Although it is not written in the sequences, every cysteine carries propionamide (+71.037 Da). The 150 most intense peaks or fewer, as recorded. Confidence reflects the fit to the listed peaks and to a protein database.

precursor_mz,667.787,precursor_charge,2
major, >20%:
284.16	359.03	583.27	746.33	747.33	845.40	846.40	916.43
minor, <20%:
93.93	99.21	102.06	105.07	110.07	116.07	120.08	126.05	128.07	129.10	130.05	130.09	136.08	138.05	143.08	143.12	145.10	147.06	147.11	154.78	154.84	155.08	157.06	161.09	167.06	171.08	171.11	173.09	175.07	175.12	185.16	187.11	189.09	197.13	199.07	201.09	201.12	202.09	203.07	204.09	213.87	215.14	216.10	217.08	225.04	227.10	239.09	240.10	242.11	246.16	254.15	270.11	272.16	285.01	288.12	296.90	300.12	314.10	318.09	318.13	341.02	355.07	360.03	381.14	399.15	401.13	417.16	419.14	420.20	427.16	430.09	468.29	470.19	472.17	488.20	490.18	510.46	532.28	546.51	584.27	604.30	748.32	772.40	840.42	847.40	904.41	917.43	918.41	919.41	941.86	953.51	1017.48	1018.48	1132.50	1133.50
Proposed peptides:
- SDDTAVYYCAR, 99%
Bonds covered: 9 of 10
Precursor neutral mass: 1333.559 Da
Order taken from the database: S1-D2
Peak annotations: immonium Y = 136.08; internal AV-CO = 143.12; internal TA-CO = 145.10; internal TA-H2O = 155.08; internal AV = 171.11; internal TA = 173.09; a2 = 175.07; y1 = 175.12; internal DT-CO = 189.09; internal DT-H2O = 199.07; b2 = 203.07; internal DT = 217.08; y2 = 246.16; internal TAV-H2O = 254.15; internal DTA-H2O = 270.11; internal TAV = 272.16; internal DTA = 288.12; b3 = 318.09; b4-H2O = 401.13; b4 = 419.14; y3 = 420.20; b5-H2O = 472.17; b5 = 490.18; y4 = 583.27; y4 M+1 = 584.27; y5 = 746.33; y5 M+1 = 747.33; y6 = 845.40; y6 M+1 = 846.40; y6 M+2 = 847.40; y7 = 916.43; y7 M+1 = 917.43; y8 = 1017.48; y9 = 1132.50

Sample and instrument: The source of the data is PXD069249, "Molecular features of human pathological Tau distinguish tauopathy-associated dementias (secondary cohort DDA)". Derived from Homo sapiens. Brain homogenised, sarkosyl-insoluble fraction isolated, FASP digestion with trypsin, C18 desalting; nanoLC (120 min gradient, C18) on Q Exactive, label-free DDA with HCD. Experimental condition: material: brain tissue, Brodmann area 39; extract: sarkosyl-insoluble fraction; clinical group: progressive supranuclear palsy. Proteins were proteolysed with trypsin. Spectra were recorded on Q Exactive HF using HCD fragmentation.